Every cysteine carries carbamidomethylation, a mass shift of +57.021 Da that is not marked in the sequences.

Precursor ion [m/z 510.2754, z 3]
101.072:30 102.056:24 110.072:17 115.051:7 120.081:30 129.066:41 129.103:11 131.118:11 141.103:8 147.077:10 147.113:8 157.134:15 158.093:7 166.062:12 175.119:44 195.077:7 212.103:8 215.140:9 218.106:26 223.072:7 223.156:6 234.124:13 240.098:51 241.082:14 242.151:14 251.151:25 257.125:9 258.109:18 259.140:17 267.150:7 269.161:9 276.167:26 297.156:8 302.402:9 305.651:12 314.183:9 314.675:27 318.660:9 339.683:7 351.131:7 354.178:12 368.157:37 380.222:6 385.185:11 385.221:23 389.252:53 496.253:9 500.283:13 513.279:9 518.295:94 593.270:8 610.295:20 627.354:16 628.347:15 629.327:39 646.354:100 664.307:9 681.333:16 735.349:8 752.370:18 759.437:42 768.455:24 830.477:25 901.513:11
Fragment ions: 175.119 y1 +R | 276.167 y2 +T | 389.252 y3 +L | 518.295 y4 +E | 646.354 y5 +Q | 759.437 y6 +L | 380.222 y6++ | 830.477 y7 +A | 901.513 y8 +A | 258.109 b2 +EQ | 158.093 y1-NH3 | 259.140 y2-NH3 | 500.283 y4-H2O | 628.347 y5-H2O | 629.327 y5-NH3 | 314.675 y5-H2O++ | 627.354 y10-H2O++ | 240.098 b2-H2O | 241.082 b2-NH3 | 368.157 b3-H2O | 610.295 b4-H2O | 305.651 b4-H2O++ | 681.333 b5-H2O | 752.370 b6-H2O | 102.056 a1 | 215.140 int(LT) | 242.151 int(LQ) | 257.125 int(QQ) | 314.183 int(K[GG]A) | 385.221 int(K[GG]AA) | 513.279 int(QK[GG]AA) | 101.072 imm(Q)
Peptide call: EQQK[GG]AALQELTR
How sure: 99%
Modifications: a diglycine remnant of ubiquitin on K4 | Calculated mass: 1527.8005 Da | Matched intensity: 68% | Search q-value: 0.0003 | Organism: Homo sapiens | Observed mass: 1527.804 Da | Order not fixed by the main ion series: E1-Q2, Q3-K4

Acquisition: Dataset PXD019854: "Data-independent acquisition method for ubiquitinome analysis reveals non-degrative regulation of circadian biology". This sample is of Homo sapiens origin. The sample: strain: U2OS; material: cells; treatment: MG132 (proteasome inhibitor); dose: 10 µM; time: 4 h; medium: DMEM with 10% fetal bovine serum; extract: diGly (K-ε-GG) antibody enrichment; fraction: pool P2. The protein sample was treated with trypsin for digestion. Measured on Q Exactive (HCD).